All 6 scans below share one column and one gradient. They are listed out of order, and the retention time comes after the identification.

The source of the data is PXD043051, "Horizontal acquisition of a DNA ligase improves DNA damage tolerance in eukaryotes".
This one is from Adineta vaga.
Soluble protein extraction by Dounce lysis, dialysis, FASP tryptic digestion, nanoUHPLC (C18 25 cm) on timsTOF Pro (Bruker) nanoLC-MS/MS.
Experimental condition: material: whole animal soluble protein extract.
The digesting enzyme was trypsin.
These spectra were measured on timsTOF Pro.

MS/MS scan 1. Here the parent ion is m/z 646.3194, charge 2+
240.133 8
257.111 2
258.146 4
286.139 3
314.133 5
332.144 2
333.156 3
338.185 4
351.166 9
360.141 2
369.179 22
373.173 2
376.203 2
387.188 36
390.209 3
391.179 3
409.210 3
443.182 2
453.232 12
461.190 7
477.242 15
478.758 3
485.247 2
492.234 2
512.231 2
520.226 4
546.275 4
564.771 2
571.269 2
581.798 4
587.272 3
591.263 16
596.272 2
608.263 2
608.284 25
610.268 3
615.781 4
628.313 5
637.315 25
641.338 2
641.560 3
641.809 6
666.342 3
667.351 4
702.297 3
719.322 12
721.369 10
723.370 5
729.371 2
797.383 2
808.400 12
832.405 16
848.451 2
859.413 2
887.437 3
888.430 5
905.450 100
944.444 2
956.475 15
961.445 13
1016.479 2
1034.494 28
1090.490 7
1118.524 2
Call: EKEPSIMSTNR (high)
Annotated peaks: b2-18 240.133, b2 258.146, b5^2 286.139, internal EPS 314.133, b3-18 369.179, b3 387.188, y3 390.209, y8^2 453.232, y4 477.242, b5 571.269, y10^2 581.798, y5-17 591.263, y5 608.284, precursor-18^2 637.315, b6-18 666.342, y6 721.369, b7-18 797.383, y7 808.400, y8-18 887.437, y8-17 888.430, y8 905.450, y9-18 1016.479, y9 1034.494
RT (min): 15.1

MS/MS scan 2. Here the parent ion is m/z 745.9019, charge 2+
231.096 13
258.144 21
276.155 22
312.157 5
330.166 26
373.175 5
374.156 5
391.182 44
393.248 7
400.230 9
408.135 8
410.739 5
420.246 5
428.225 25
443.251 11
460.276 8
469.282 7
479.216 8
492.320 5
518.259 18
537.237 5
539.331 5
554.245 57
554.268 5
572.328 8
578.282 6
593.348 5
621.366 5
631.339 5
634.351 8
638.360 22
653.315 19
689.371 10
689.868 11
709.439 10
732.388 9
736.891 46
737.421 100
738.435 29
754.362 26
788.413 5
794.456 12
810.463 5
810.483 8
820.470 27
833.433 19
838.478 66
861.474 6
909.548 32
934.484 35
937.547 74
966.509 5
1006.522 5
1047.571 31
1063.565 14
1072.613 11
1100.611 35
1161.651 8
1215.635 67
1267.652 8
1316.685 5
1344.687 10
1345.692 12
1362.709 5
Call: (ac)-AASRPLVTVYDEK (high)
Annotated peaks: y2-18 258.144, y2 276.155, y3-18 373.175, y3-17 374.156, y3 391.182, a4 400.230, b8-18^2 410.739, b4 428.225, b9-18^2 460.276, internal TVYD 479.216, y4 554.245, b6 638.360, y5 653.315, y12^2 689.371, y12^2 M+1 689.868, precursor-18^2 736.891, y6 754.362, a8 810.483, b8-18 820.470, b8 838.478, a9 909.548, b9 937.547, y8 966.509, y9 1063.565, a10 1072.613, b10 1100.611, b11 1215.635, a12 1316.685, b12 1344.687, b12 M+1 1345.692
RT (min): 44.3

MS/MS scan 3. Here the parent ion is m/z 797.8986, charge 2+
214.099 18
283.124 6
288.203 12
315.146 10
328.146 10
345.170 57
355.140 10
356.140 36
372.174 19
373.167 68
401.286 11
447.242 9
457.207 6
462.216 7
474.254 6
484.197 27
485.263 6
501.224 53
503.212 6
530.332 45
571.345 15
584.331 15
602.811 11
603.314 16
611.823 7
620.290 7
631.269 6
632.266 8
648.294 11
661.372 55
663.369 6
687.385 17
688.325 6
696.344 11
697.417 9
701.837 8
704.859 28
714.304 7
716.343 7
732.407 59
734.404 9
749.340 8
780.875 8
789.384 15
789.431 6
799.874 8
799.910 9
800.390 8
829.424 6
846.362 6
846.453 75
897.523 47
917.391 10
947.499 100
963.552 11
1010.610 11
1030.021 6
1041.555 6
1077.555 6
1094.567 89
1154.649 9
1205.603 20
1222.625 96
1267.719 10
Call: WWQFTNAMELLR (high)
Annotated peaks: y2 288.203, internal WQ 315.146, a2 345.170, b2 373.167, y3 401.286, internal WQF 462.216, y8^2 474.254, b3-17 484.197, b3 501.224, y4 530.332, y10-18^2 602.811, y10^2 611.823, b4-17 631.269, b4 648.294, y5 661.372, y11-17^2 696.344, y11^2 704.859, y6 732.407, b5 749.340, precursor-17^2 789.384, y7-17 829.424, b6-17 846.362, y7 846.453, b7-17 917.391, y8 947.499, y9 1094.567, y10-17 1205.603, y10 1222.625
RT (min): 90.7

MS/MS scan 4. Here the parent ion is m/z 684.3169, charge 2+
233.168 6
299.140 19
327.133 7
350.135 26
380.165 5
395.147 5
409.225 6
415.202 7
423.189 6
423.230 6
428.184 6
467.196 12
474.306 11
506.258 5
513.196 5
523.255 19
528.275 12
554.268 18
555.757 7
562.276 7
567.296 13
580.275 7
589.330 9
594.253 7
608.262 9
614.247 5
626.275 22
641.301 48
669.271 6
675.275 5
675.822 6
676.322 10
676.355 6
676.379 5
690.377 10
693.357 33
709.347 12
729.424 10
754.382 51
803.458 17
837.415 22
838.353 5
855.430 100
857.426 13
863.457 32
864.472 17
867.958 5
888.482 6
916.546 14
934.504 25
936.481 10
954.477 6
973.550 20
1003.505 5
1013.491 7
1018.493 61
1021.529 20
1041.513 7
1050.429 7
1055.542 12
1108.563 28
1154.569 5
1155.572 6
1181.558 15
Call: GEYYTLSMFEK (high)
Annotated peaks: b3 350.135, internal YYT 428.184, b4 513.196, y4 554.268, b5 614.247, y5 641.301, y6 754.382, y7-18 837.415, y7 855.430, y8 1018.493, y9 1181.558
RT (min): 62.5

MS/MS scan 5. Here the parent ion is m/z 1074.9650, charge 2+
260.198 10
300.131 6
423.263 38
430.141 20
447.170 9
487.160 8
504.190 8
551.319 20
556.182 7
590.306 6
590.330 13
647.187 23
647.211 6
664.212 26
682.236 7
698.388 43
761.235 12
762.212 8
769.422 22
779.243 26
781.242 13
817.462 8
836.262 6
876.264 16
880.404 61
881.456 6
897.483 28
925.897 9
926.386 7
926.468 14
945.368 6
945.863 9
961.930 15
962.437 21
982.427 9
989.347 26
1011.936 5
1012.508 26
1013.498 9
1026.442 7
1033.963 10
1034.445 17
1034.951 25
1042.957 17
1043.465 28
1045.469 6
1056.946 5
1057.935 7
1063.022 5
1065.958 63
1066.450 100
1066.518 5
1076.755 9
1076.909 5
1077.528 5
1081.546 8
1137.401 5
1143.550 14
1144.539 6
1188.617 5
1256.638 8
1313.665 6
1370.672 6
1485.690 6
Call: QGNM(ox)GC(cam)NGGLMDQAFEYIK (high)
Annotated peaks: y2 260.198, b3 300.131, y3 423.263, b4-17 430.141, b4 447.170, b5-17 487.160, b5 504.190, b6-17 647.187, b6 664.212, b7-17 761.235, y7-17 881.456, y17^2 982.427, y8 1013.498, precursor-18^2 1065.958, precursor-17^2 1066.450, y9 1144.539, y13 1485.690
RT (min): 76.3

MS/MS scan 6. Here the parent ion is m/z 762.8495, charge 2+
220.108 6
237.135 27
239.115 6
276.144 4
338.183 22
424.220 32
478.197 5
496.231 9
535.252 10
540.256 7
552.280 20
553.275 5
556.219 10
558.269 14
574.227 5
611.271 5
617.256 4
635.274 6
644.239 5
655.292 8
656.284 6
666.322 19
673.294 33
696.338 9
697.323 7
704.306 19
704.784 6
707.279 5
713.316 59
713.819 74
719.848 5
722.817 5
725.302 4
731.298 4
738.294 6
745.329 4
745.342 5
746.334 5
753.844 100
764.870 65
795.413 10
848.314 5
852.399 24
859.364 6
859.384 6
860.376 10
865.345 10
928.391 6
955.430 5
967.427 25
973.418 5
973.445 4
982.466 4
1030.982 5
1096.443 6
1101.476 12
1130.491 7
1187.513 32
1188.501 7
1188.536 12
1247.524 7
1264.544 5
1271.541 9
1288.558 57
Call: VHTGYDWNQYNK (high)
Annotated peaks: b2 237.135, internal HT 239.115, b3 338.183, y3 424.220, y4-17 535.252, b5-18 540.256, y4 552.280, b5 558.269, b6-18 655.292, y5 666.322, b6 673.294, y11-18^2 704.306, y11^2 713.316, y11^2 M+1 713.819, precursor-18^2 753.844, y6 852.399, y7 967.427, b8 973.418, b9 1101.476, y8 1130.491, y9 1187.513, b10-17 1247.524, b10 1264.544, y10-17 1271.541, y10 1288.558
RT (min): 26.5